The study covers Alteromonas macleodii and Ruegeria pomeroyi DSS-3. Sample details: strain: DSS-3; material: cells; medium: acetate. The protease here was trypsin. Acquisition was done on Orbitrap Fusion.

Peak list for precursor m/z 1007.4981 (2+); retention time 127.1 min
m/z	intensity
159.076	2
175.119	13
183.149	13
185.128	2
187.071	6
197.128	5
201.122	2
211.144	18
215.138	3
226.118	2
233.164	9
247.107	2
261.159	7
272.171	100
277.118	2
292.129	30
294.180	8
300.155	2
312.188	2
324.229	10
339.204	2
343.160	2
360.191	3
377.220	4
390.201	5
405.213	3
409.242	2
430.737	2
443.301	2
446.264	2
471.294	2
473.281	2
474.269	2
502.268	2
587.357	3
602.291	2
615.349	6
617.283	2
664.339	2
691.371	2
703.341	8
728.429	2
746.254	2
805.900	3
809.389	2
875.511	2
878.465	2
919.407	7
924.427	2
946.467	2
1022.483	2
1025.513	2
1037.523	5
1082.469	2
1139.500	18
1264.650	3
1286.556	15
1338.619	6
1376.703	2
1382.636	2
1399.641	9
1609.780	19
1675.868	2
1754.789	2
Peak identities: y1 +R = 175.119, y2 +P = 272.171, y5 +SQD = 602.291, y6 +T = 703.341, y8 +TD = 919.407, y9 +Y = 1082.469, y10 +G = 1139.500, y11 +F = 1286.556, y12 +L = 1399.641, y14 +PL = 1609.780, b3 +AGY = 292.129, b4 +L = 405.213, b5 +P = 502.268, b6 +L = 615.349, b7 +L = 728.429, b8 +F = 875.511, y12-17 = 1382.636, a4 = 377.220, a5 = 474.269, a6 = 587.357, int. LP-28 = 183.149, int. LP = 211.144, int. LF-28 = 233.164, int. LF = 261.159, int. LPL = 324.229, int. PLLF = 471.294
Likeliest peptide: AGYLPLLFGYTDTSQDPR 0.99
Elemental formula: C92H136N22O29
Monoisotopic mass: 2012.9844 Da
Precursor error: -1.3 ppm
Explained intensity: 76%
Bonds covered: 12 of 17
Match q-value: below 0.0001
Protein's organism: Ruegeria pomeroyi
Neutral mass: 2012.982 Da
Residues the ladder does not order: A1-Y3, T11-D12, S14-D16